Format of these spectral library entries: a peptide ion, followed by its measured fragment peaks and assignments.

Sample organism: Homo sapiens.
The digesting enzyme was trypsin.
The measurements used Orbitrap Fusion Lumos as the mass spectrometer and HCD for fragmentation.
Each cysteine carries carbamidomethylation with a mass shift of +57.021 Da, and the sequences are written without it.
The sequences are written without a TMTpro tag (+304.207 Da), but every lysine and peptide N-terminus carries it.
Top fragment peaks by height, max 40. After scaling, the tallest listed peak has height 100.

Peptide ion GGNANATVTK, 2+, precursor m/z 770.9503
178.240  12
230.169  26
233.180  7
305.214  19 = whole tag
362.235  12 = b1
406.261  22
451.319  39 = y1
533.299  20 = b3
552.366  53 = y2
568.316  27
604.336  18 = b4
651.434  25 = y3
718.379  27 = b5
748.935  10
752.482  30 = y4
761.942  17 = p-H2O++
762.435  32 = p-NH3++
789.415  35 = b6
823.517  19 = y5
872.449  9 = b7-H2O
890.463  40 = b7
937.561  14 = y6
971.521  19 = b8-H2O
989.531  40 = b8
1008.600  9 = y7
1090.576  20 = b9
1135.624  29
1236.682  14
1311.729  22
1362.740  7
1366.745  9
1368.748  15
1379.754  29
1380.754  51
1382.764  30
1383.764  55
1384.648  11
1384.766  56
1385.654  13
1385.771  100
How sure: near certain, 99%

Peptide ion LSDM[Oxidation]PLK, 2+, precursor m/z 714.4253
230.170  11
233.180  3
305.214  10 = whole tag
390.303  7 = a1
418.298  20 = b1
451.319  16 = y1
531.382  3
620.357  10 = b3
647.886  3
661.456  8 = y3
671.421  3
681.902  3
682.425  11 = p-CH4SO++
682.926  100
683.375  4
703.393  4 = b4-CH4SO
705.410  3 = p-H2O++
705.918  5 = p-NH3++
724.434  4
744.493  5 = y4-CH4SO
745.496  6
865.440  4
898.461  3
910.497  4
947.554  5
978.525  7
1011.546  14
1124.631  4
1199.673  6
1203.707  8
1204.707  10
1206.715  6
1207.717  11
1208.721  12
1209.725  14
1267.701  16
1268.702  20
1270.712  13
1271.713  18
1273.719  30
How sure: very likely, 95%